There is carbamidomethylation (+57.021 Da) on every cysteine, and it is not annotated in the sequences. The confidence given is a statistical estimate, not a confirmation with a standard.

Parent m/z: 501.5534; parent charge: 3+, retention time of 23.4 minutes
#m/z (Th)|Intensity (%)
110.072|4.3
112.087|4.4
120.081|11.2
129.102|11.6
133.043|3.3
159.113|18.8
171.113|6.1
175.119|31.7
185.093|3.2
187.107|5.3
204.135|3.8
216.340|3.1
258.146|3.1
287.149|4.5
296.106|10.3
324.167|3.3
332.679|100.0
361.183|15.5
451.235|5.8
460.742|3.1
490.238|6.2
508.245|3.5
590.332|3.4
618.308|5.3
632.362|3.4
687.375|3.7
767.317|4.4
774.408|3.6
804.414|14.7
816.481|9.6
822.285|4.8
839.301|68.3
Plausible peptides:
1. CYRDEDFRADR, 90%
Chemical formula: C61H91N21O22S | Error: +1.0 ppm | Cleavages seen: 3 of 10 | Neutral mass: 1501.638 Da
Matched peaks:
- 112.087: immonium R-NH3
- 120.081: immonium F
- 133.043: a1
- 175.119: y1
- 296.106: a2
- 324.167: y5-NH3^2+
- 332.679: y5^2+
- 361.183: y3
- 490.238: int(DFRA)
- 822.285: b6-NH3
- 839.301: b6

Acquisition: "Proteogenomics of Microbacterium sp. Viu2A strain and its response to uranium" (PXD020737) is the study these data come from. Biological source: Microbacterium sp. The sample: strain: Viu2A. enzyme=trypsin. Analysis was carried out on Q Exactive HF.